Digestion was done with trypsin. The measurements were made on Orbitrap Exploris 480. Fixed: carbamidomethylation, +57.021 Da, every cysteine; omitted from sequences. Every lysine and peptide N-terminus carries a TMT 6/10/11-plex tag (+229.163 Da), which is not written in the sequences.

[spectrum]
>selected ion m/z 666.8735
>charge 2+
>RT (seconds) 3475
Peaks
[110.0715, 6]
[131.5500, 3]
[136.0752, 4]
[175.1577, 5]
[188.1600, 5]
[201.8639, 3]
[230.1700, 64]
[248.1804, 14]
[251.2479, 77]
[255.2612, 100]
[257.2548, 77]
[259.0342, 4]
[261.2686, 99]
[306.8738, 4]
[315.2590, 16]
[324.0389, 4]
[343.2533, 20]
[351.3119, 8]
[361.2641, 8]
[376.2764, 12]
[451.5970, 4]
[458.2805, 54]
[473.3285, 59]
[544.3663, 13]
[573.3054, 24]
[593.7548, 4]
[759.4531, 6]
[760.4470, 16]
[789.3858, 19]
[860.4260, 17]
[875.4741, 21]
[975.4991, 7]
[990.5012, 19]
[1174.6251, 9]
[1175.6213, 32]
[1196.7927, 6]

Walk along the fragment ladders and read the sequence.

With m/z 666.8735 and charge 2+, the precursor has a neutral mass of 1331.732 Da.

y series, read from the C-terminus, starting from water plus a proton (19.018):
y1 376.2764: +357.2586 = K(+229.16)
y2 473.3285: +97.0521 = P
y3 544.3663: +71.0378 = A
y5 760.4470: +216.0807 = maybe D + T, or E + S; order not shown
y6 875.4741: +115.0271 = D
y7 990.5012: +115.0271 = a gap consistent with D
Delta mass, final y ion to intact peptide (MH+): 342.24 = L/I with the terminal +229.16

b series (read from the N-terminus; start 1.007, a proton):
b1 343.2533: +342.2460 = L/I with the terminal +229.16
b2 458.2805: +115.0272 = a gap consistent with D
b3 573.3054: +115.0249 = D
b5 789.3858: +216.0804 = maybe D + T, or E + S; order not shown
b6 860.4260: +71.0402 = A
Spacing between the final b ion and MH+ minus water: 454.30 = maybe K(+229.16) + P; order not shown

So far the sequence reads L(115.0272 Da)D(216.0804 Da)APK, with masses in place of the unread parts. L = Leu or Ile.

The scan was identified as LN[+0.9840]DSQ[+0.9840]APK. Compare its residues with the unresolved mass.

The gap of 115.0272 is N[+0.9840], calculated 115.027.
The gap of 216.0804 is SQ[+0.9840], calculated 216.075.
Peptide mass: 1331.734 Da (calculated).

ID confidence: confident
Interpreted peaks: cleaved tag (230.1700); y2 (473.3285); b2 (458.2805); b3 (573.3054); y6 (875.4741); b1 (343.2533); y7 (990.5012); b5 (789.3858); b6 (860.4260); a1 (315.2590); y5 (760.4470); y3 (544.3663); y1 (376.2764)